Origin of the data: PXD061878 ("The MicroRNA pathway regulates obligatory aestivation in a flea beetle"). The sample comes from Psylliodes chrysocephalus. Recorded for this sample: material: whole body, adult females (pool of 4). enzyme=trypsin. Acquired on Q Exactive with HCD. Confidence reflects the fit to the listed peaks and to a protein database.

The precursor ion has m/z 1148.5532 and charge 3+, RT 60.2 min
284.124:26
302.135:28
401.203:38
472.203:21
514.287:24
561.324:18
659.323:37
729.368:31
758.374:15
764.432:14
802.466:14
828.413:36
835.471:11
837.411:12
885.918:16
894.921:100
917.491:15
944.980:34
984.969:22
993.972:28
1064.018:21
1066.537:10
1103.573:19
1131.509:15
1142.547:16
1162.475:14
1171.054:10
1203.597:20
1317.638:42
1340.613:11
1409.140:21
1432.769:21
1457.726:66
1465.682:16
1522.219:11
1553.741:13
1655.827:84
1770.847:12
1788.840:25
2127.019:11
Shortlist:
- DSVVILHAC[+57.0215]AHNPTGTDPTPEQWDQISDVIK - 0.99
Modified residues: carbamidomethylation on C9
Explained intensity: 90%
Cleavages seen: 17 of 30
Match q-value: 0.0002
Species: Psylliodes chrysocephalus
Stretches of unproven order: D1-V3, C9-A10, P13-T14, G15-T16, P18-T19, P20-Q22, Q25-I26, S27-K31
Annotated peaks:
* 284.124 = b3-H2O
* 302.135 = b3
* 401.203 = b4
* 472.203 = internal PTGTD
* 514.287 = b5
* 561.324 = y5
* 659.323 = b12(2+)
* 729.368 = y12(2+)
* 758.374 = b14(2+)
* 764.432 = b7
* 802.466 = y7
* 828.413 = y14(2+)
* 835.471 = b8
* 837.411 = b16(2+)
* 885.918 = y15(2+)
* 894.921 = b17(2+)
* 917.491 = y8
* 984.969 = b19-H2O(2+)
* 993.972 = b19(2+)
* 1064.018 = y19(2+)
* 1066.537 = b10
* 1103.573 = y9
* 1142.547 = precursor-H2O(3+)
* 1171.054 = b22(2+)
* 1203.597 = b11
* 1317.638 = b12
* 1340.613 = y24(2+)
* 1409.140 = y25(2+)
* 1457.726 = y12
* 1465.682 = y26(2+)
* 1522.219 = y27(2+)
* 1655.827 = y14
* 1770.847 = y15
* 1788.840 = b17
* 2127.019 = y19